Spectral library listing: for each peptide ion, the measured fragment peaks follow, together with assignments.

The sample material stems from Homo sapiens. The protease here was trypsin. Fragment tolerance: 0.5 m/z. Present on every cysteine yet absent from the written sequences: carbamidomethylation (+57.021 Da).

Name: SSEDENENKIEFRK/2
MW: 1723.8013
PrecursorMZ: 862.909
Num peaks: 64
303.15 3 y2
322.13 9
323.01 2
359.24 2
433.32 5 y3-NH3
450.29 22 y3
451.25 10
452.01 4
468.01 2 y7(2+)
503.22 2
561.41 5 y4-H2O
562.56 2 y4-H2O isotope
564.33 5
572.05 3
579.35 27 y4
580.68 11
581.61 4
589.74 8
636.14 4
637.01 3
644.73 7
645.47 15
654.00 28 y10(2+)
692.42 16 y5
693.45 6 y5 isotope
702.83 8
703.48 4
711.51 14 y11(2+)
767.24 8
790.39 41
791.28 7 b7
799.04 100
799.97 21
820.55 10 y6
836.44 11
845.64 43
846.49 14
854.11 26 precursor-H2O(2+)
854.96 7
917.48 5 y7-NH3
934.59 15 y7
935.63 10 y7 isotope
936.43 3
1033.53 2 b9
1034.50 2
1063.71 7 y8
1064.75 4 y8 isotope
1119.54 2
1128.36 6
1129.56 5
1143.59 3
1146.51 12 b10
1147.51 9 b10 isotope
1160.69 5 y9-NH3
1177.73 6 y9
1178.67 6
1258.63 5 b11-NH3
1275.55 15 b11
1276.65 5 b11 isotope
1277.45 5
1289.83 2
1306.68 3 y10
1421.76 2 y11
1597.76 2
Reliability: very high, 99%

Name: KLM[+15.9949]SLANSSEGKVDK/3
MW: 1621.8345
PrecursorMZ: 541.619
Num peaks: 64
201.10 5
227.09 3
235.14 5
238.78 3 b4(2+)
244.15 10 y2-H2O
249.21 4
254.07 5
262.25 4 y2
270.14 20
271.18 7
306.29 5
315.42 4
329.15 6
330.37 4
361.30 8
368.29 6
381.86 7 y7(2+)
419.55 9
422.47 10 b8-H2O(2+)
425.24 8 y8(2+)
430.26 9
431.36 10 b8(2+)
482.42 22 y9(2+)
488.79 22
514.67 36
520.53 83
523.66 30
529.98 100
532.52 39
533.46 20
589.41 14 b5
590.43 6 b5 isotope
595.36 5
617.70 6
642.23 8
659.49 17
660.41 24 b6
661.38 15
673.07 10
675.32 21 y6
691.56 20 y13(2+)
716.20 11
730.31 16
738.85 32 b14(2+)
739.67 46
748.07 81 y14(2+)
749.02 11
757.48 10
762.46 26 y7
774.43 9 b7
837.55 5
845.43 3
846.49 4
847.48 9
848.46 5
849.55 6 y8
850.53 7
909.50 5
917.51 3
931.37 3
948.57 4 b9
955.43 4
963.54 4 y9
1077.56 4 b10
Reliability: very high, 99%

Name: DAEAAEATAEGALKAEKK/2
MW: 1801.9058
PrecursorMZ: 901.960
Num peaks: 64
458.04 10 b5
475.41 19 y4
555.28 12
569.23 16 b6-H2O
592.31 9
601.95 10
608.38 8
636.33 13
644.25 11
658.40 9 b7
699.80 22
709.69 26
717.56 9
741.38 16 b8-H2O
745.39 29
801.98 19
803.43 17
820.45 25
838.10 44
840.32 53
844.59 100 y8
845.56 42 y8 isotope
869.22 48
883.58 41
884.51 40
892.76 27
940.54 12
959.45 9 b10
973.56 34 y9
974.61 13 y9 isotope
993.06 9
1000.56 12
1016.06 26
1024.15 12
1044.71 50 y10
1045.53 13 y10 isotope
1046.69 10
1050.45 12
1071.66 10
1088.29 11
1095.18 10
1127.78 16 y11-H2O
1136.79 39
1137.55 22
1145.69 36 y11
1146.70 24 y11 isotope
1199.68 12 y12-NH3
1200.49 13 b13
1201.45 23
1210.11 16
1210.99 9
1216.74 57 y12
1217.69 11 y12 isotope
1343.81 12
1345.75 21 y13
1346.64 11 y13 isotope
1347.80 12
1400.63 25
1401.67 14
1416.82 19 y14
1418.82 11
1528.90 28 b16
1529.69 29
1656.73 26 b17
Reliability: very high, 99%

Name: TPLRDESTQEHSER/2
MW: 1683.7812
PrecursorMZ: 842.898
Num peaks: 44
248.42 3
305.95 5
336.45 5
378.14 8
450.36 3 b4-H2O
486.25 5
510.20 3 y4-H2O
528.22 8 y4
539.35 17
548.27 6
579.56 7
583.41 2 b5
630.22 3
636.25 9
668.31 19
694.60 3
710.81 5
712.20 22 b6
714.45 8
746.01 4
755.40 21
764.84 4
774.68 11
792.44 10 y13(2+)
812.22 20
816.77 12
821.20 100
824.63 40
834.00 26 precursor-H2O(2+)
934.51 4
955.56 10
973.47 35 y8
974.63 8 y8 isotope
1095.19 1
1102.27 3 y9
1103.57 12
1140.29 3 b10-NH3
1157.38 13 b10
1199.33 11 y10-H2O
1217.41 12 y10
1382.67 3
1448.54 8
1493.64 3 b13-NH3
1511.63 5
Reliability: very high, 99%

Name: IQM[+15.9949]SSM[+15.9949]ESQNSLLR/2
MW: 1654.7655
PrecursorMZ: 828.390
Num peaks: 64
268.24 9
360.21 8
385.53 10
412.33 14
427.23 16
446.95 12
451.30 14
488.53 25 y4
502.87 6
510.13 7
511.46 10
528.00 7
573.34 17
602.53 24 y5
610.46 9
619.30 10
628.87 14
632.18 11
658.36 11
666.78 13
676.12 16
693.96 12
707.97 82 y12(2+)
708.90 14
710.42 11 b6
732.12 29
740.32 12
764.03 32
772.03 32 y13(2+)
796.47 100
797.19 25
810.76 97
811.78 30
817.46 22 y7
819.64 36 precursor-H2O(2+)
852.78 15
900.08 8
946.62 18 y8
947.58 8 y8 isotope
948.54 16
966.38 9
1018.07 8
1021.31 20
1029.21 8
1037.37 9 b9-NH3
1093.58 15 y9
1094.39 24
1145.70 7
1153.76 11
1170.35 8
1175.72 22
1180.52 21 y10
1238.62 17
1255.14 11
1267.58 24 y11
1268.90 9
1272.31 8
1306.59 9
1350.57 16 b12-H2O
1414.53 24 y12
1415.64 9 y12 isotope
1464.26 11
1481.60 41 b13
1483.77 21
Reliability: very high, 99%